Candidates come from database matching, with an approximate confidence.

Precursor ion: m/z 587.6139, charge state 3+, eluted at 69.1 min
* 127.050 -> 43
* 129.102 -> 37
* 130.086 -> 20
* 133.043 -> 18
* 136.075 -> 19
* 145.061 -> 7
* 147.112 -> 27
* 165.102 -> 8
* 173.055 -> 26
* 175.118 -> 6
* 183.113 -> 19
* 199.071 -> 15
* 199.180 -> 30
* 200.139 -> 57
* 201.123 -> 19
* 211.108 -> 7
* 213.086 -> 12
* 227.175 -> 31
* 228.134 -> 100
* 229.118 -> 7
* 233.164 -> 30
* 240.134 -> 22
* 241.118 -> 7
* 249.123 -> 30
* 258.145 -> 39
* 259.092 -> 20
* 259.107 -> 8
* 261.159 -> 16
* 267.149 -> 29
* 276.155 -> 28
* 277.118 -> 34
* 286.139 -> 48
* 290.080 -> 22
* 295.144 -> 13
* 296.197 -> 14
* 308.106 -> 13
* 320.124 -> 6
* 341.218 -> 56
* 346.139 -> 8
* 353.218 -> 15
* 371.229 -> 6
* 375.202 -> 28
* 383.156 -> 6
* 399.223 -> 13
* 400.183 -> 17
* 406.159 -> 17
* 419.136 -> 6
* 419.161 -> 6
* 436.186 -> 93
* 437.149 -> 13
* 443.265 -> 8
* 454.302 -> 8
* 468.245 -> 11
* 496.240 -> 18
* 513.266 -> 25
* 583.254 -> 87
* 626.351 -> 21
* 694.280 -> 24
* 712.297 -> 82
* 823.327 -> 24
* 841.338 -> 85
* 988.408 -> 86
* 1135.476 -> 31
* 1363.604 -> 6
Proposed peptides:
#1 GDIINLFFEEFC(+57.02)EK (0.99)
Modified residues: carbamidomethylation on C12; Monoisotopic mass: 1759.8127 Da; Matched intensity: 85%; Bonds covered: 12 of 13; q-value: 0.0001; Protein match: Lysine--tRNA ligase (lysS, C7G5P4)
Fragment ions:
147.112: y(1)
276.155: y(2)
436.186: y(3)
583.254: y(4)
712.297: y(5)
841.338: y(6)
988.408: y(7)
1135.476: y(8)
173.055: b(2)
286.139: b(3)
399.223: b(4)
513.266: b(5)
626.351: b(6)
129.102: y(1)-H2O
130.086: y(1)-NH3
419.161: y(3)-NH3
694.280: y(5)-H2O
823.327: y(6)-H2O
496.240: b(5)-NH3
145.061: a(2)
258.145: a(3)
371.229: a(4)
199.180: int. II-CO
200.139: int. IN-CO
201.123: int. DI-CO
227.175: int. II
228.134: int. IN
229.118: int. DI
233.164: int. LF-CO
249.123: int. FE-CO
259.092: int. EE
259.107: int. FE-H2O
261.159: int. LF
267.149: int. FF-CO
277.118: int. FE
290.080: int. C(+57.02)E
295.144: int. FF
308.106: int. FC(+57.02)
341.218: int. IIN
375.202: int. NLF
406.159: int. FEE
419.136: int. EFC(+57.02)-H2O
437.149: int. EFC(+57.02)
454.302: int. IINL
133.043: C(cam) immonium

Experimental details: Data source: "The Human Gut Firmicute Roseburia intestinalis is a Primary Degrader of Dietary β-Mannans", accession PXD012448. The sample derives from Roseburia intestinalis L1-82. The sample: strain: L1-82; genome: PRJNA30005; medium: YCFA with 0.5% glucose; time: mid-exponential phase. The digest was prepared with trypsin. The peptide ions were fragmented by HCD; the mass spectrometer was Q Exactive.